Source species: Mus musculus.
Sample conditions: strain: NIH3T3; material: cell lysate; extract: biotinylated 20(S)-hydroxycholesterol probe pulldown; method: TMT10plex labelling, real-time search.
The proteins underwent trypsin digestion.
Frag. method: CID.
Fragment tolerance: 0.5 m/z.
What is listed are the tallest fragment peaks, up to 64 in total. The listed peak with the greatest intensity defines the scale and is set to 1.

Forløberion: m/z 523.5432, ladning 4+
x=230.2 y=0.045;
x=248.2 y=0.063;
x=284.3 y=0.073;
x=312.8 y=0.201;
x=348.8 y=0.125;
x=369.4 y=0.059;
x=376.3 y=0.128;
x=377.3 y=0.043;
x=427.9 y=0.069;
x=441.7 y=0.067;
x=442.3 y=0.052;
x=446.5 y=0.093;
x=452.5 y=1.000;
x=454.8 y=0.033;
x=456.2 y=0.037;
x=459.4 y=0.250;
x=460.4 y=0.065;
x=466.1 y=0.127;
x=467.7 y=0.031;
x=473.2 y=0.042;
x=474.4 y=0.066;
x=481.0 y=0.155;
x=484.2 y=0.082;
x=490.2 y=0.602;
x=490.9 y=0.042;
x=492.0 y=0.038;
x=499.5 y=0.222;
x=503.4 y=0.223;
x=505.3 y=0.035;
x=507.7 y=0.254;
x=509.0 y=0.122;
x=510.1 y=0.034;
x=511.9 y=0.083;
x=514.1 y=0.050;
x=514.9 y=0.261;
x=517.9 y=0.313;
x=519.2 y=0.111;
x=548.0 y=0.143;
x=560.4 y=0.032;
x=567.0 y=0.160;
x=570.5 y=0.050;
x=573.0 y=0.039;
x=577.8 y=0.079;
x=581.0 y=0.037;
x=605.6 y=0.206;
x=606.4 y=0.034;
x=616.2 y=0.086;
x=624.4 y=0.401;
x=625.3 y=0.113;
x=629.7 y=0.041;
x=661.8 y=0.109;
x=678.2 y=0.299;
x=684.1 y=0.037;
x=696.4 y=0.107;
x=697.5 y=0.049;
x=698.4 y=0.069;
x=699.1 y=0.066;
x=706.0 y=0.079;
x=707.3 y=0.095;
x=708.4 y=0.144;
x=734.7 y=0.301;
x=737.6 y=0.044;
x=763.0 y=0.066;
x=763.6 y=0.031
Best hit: [TMT6plex]-HAEEWDK[TMT6plex]ITM[Oxidation]K[TMT6plex]
Assignment confidence: 0.99
Modified residues: a TMT 6/10/11-plex tag on the N-terminus, a TMT 6/10/11-plex tag on K7, oxidation on M10 and a TMT 6/10/11-plex tag on K11
Chemical formula: C85[13C]12H154N19[15N]3O26S
Error: -0.1 ppm
Intensity explained: 48%
Backbone bonds with an ion: 7 of 10
Species: Mus musculus
Precursor neutral mass: 2090.144 Da
Stretches of unproven order: H1-E3, T9-M10
Ions assigned: y3^2 at 312.8 | b4^2 at 348.8 | y1 at 376.3 | y1 isotope at 377.3 | b7^3 at 452.5 | b8^3 or b6-18^2 at 490.2 | b6^2 at 499.5 | prec-18^4 at 519.2 | y5^2 at 548.0 | y6^2 at 605.6 | y3-18 at 606.4 | y3 at 624.4 | y3 isotope at 625.3 | b4 at 696.4 | b4 isotope at 697.5 | y7^2 at 698.4 | b8^2 at 734.7 | y8^2 at 763.0